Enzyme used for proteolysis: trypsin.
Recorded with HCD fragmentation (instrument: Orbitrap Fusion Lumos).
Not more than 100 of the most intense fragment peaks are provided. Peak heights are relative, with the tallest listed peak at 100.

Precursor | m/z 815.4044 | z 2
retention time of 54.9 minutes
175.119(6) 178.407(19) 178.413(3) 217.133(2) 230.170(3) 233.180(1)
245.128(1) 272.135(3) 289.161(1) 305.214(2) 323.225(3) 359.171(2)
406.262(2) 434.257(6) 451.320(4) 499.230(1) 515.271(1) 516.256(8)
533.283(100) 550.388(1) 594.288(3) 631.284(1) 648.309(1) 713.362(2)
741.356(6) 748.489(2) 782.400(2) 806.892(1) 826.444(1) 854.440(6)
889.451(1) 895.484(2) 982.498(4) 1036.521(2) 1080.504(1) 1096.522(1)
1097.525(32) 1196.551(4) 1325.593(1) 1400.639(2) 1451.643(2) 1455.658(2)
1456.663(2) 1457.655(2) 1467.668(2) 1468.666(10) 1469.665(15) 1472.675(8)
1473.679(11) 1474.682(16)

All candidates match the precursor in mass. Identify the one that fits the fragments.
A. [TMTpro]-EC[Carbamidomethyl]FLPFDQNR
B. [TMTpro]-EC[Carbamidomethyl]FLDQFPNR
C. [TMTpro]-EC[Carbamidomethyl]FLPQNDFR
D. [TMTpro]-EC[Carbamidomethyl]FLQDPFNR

[TMTpro]-EC[Carbamidomethyl]FLQDPFNR, choice D. The b and y ions that match come to 9 for A, 11 for B, 8 for C and 13 for D.

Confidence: almost certain
Explained peaks:
mz,ion
175.12,y1
217.13,int PF-CO
245.13,int PF
272.14,y2-NH3
289.16,y2
305.21,whole tag
359.17,int PFN
406.26,a1
434.26,b1
515.27,y4-H2O
516.26,y4-NH3
533.28,y4
594.29,b2
631.28,y5-NH3
648.31,y5
713.36,a3
741.36,b3
806.89,precursor-NH3++
826.44,a4
854.44,b4
889.45,y7
982.50,b5
1036.52,y8
1080.50,b6-NH3
1097.53,b6
1196.55,y9